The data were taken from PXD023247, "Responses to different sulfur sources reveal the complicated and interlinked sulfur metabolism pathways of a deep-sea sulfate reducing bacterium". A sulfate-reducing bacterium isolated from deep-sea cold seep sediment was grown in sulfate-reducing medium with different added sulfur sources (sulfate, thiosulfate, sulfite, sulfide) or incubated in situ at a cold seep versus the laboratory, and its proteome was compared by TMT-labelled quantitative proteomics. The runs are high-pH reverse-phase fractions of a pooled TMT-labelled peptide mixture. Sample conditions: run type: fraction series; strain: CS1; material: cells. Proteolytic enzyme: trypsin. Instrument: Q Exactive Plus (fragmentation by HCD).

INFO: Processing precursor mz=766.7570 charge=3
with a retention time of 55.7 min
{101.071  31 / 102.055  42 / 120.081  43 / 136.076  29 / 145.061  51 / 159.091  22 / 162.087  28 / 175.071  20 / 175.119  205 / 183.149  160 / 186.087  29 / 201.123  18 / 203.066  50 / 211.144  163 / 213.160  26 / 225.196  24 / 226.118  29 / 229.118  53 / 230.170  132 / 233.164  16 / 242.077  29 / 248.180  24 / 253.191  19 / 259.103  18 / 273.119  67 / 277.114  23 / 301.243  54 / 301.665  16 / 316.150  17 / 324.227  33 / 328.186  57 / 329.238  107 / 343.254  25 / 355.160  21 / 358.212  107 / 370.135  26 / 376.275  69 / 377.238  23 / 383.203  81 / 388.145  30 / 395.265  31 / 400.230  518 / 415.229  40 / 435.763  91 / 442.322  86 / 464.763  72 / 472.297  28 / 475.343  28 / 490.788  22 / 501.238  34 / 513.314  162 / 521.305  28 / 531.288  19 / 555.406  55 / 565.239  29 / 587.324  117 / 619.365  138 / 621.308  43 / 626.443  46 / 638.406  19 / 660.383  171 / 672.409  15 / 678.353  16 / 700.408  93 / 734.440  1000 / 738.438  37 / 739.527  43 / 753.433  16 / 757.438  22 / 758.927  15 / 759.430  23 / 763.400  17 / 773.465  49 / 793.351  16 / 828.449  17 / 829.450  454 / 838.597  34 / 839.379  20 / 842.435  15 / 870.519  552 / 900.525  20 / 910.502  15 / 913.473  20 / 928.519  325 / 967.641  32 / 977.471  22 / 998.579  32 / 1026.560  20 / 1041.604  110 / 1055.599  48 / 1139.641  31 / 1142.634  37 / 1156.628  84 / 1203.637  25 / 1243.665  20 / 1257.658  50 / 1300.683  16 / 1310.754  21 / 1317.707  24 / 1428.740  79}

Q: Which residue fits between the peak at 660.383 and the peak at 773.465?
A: Peak-to-peak difference 113.082; matches leucine or isoleucine (L/I), residue mass 113.084.

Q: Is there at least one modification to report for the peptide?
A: Yes, this peptide carries a TMT 6/10/11-plex tag on the N-terminus.

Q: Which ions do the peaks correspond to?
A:
mz,ion
175.119,y1 +R
400.230,y3 +PQ
513.314,y4 +I
660.383,y5 +F
773.465,y6 +L
870.519,y7 +P
435.763,y7^2
998.579,y8 +Q
1055.599,y9 +G
1142.634,y10 +S
1257.658,y11 +D
343.254,b1 +[TMT6plex]-I
472.297,b2 +E
587.324,b3 +D
700.408,b4 +L
829.450,b5 +E
928.519,b6 +V
1041.604,b7 +L
1156.628,b8 +D
1243.665,b9 +S
1300.683,b10 +G
1428.740,b11 +Q
383.203,y3-17
910.502,b6-18
672.409,a4
900.525,a6
145.061,int. SG
175.071,int. DS-28
183.149,int. PL-28
186.087,int. GQ
201.123,int. DL-28
203.066,int. DS
211.144,int. PL
213.160,int. VL
226.118,int. QP
229.118,int. DL
273.119,int. SGQ
316.150,int. LDS
328.186,int. VLD
358.212,int. PLF
388.145,int. DSGQ
101.071,imm(Q)
102.055,imm(E)
120.081,imm(F)
230.170,whole tag

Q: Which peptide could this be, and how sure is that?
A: [TMT6plex]-IEDLEVLDSGQPLFIPQR
Conf.: 0.99